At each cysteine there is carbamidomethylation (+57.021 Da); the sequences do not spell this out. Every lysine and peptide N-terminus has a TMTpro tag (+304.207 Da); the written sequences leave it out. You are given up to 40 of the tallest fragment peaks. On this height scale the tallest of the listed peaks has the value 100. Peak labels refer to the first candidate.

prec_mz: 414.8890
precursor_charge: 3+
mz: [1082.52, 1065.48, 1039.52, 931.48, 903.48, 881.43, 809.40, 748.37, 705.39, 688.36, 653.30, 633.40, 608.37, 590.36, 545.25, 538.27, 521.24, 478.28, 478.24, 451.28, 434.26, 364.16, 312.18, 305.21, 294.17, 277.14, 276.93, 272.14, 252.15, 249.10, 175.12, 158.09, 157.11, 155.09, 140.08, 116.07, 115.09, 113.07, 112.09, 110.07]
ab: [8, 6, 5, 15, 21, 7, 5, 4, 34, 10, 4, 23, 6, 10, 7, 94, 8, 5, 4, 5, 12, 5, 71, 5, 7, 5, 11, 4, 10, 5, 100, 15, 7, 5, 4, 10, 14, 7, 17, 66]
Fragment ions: 175.12 y1, 312.18 y2, 538.27 y4, 653.30 y5, 809.40 y6, 434.26 b1, 590.36 b2, 705.39 b3, 931.48 b5, 157.11 y1-H2O, 158.09 y1-NH3, 294.17 y2-H2O, 521.24 y4-NH3, 688.36 b3-NH3, 903.48 a5, 272.14 internal RD, 364.16 internal PEH, 110.07 H immonium, 112.09 R-NH3 immonium, 305.21 whole tag
Candidates, best first:
1) ERDPEHR (very high, 98%)
Elemental formula: C45[13C]7H84N16[15N]2O17; Calculated mass: 1241.6437 Da; Mass error: +1.2 ppm; Share of listed intensity explained: 77%; Bond coverage: 5 of 6; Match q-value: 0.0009; Residues the ladder does not order: P4-E5

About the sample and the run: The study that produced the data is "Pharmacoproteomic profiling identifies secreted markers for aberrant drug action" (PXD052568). The sample derives from Homo sapiens. Experimental condition: strain: HepaRG. Enzymatic digestion was performed using trypsin.